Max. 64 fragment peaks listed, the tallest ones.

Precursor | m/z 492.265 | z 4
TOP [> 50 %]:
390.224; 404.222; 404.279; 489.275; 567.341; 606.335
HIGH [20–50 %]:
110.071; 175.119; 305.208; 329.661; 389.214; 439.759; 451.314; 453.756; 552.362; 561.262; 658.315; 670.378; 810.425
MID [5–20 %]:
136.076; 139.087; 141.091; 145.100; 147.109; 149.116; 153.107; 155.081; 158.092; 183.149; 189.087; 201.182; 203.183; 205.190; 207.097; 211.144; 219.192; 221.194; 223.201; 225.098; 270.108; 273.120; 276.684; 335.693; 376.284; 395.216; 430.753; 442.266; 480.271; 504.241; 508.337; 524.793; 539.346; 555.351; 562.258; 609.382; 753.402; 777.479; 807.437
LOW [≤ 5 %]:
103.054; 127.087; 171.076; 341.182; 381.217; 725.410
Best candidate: (itraq8)-HLDHVAALFPGDVDR (99%)
Modifications: an iTRAQ 8-plex tag on the N-terminus
Matched intensity: 47%
Bonds covered: 12 of 14
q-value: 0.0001
Order not shown by the fragments: L8-F9, V13-D14
Fragment ions:
110.071: imm(H)
127.087: int. PG-CO
155.081: int. PG
158.092: y1-NH3+
175.119: y1+
270.108: int. PGD
273.120: y2-NH3+
329.661: y6++
335.693: b3++
389.214: y3+
395.216: b4-H2O++
404.222: b4++
442.266: b1+
453.756: b5++
480.271: b6-H2O++
489.275: b6++
504.241: y4+
524.793: b7++
555.351: b2+
561.262: y5+
658.315: y6+
670.378: b3+
807.437: b4+

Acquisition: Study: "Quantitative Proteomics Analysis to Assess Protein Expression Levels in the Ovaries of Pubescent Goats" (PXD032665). Origin (species): Capra hircus. Sample details: strain: Anhui white goat; material: ovary; itraq mix: prepubertal and pubertal ovaries. Protein digestion was performed with trypsin. Mass spectrometer: Q Exactive HF.